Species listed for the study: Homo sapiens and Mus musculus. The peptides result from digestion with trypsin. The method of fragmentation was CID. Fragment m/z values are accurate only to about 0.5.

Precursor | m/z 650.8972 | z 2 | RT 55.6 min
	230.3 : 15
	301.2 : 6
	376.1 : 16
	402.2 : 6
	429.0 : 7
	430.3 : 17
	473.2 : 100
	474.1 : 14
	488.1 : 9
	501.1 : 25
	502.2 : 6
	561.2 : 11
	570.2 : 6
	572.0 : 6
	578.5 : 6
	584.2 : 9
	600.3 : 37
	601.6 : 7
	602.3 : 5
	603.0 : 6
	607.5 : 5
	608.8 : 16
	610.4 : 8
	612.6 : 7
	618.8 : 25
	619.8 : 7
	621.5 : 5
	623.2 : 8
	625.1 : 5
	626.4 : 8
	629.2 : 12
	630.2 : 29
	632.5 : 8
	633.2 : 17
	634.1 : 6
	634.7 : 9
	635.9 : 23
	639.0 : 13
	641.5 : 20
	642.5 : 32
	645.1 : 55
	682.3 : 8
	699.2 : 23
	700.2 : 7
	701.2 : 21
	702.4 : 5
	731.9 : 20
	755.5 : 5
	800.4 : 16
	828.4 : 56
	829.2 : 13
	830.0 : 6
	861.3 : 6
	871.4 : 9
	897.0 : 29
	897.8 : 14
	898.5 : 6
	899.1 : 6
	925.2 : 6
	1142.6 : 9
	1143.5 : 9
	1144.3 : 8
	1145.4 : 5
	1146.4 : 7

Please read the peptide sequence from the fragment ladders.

Neutral mass 1299.780 Da (precursor m/z 650.8972, 2+).

The y series goes from the C-terminus, and its starting value is water plus a proton (19.018):
y1 376.1: +357.1 = K(+229.16)
y3 602.3: +226.2 = possibly E + P, or L/I + L/I (order not shown)
y4 701.2: +98.9 = V
y5 800.4: +99.2 = V
y6 871.4: +71.0 = A
Subtract the last y ion from the whole peptide (MH+): 429.4 = possibly A + E, or L/I + S, or T + V, after taking off the terminal +229.16 (order not shown)

b fragments, read from the N-terminus, starting with one proton (1.007):
b1 301.2: +300.2 = A with the terminal +229.16
b2 430.3: +129.1 = E
b3 501.1: +70.8 = A
b4 600.3: +99.2 = V
b5 699.2: +98.9 = V
b6 828.4: +129.2 = E
Subtract the last b ion from the whole peptide (MH+, less water): 454.4 = possibly K(+229.16) + P (order not shown)

From b 828.4, y 376.1 and the neutral mass: 97.3 = P

The spectrum matches [TMT6plex]-AEAVVEPK[TMT6plex], whose calculated mass is 1299.780 Da.

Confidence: almost certain
Peak assignments: 376.1 (y1) | 602.3 (y3) | 701.2 (y4) | 800.4 (y5) | 871.4 (y6) | 301.2 (b1) | 430.3 (b2) | 501.1 (b3) | 600.3 (b4) | 699.2 (b5) | 828.4 (b6) | 584.2 (y3-H2O) | 402.2 (a2) | 473.2 (y2 or a3) | 502.2 (b3 iso1) | 700.2 (b5 iso1) | 702.4 (y4 iso1) | 829.2 (b6 iso1)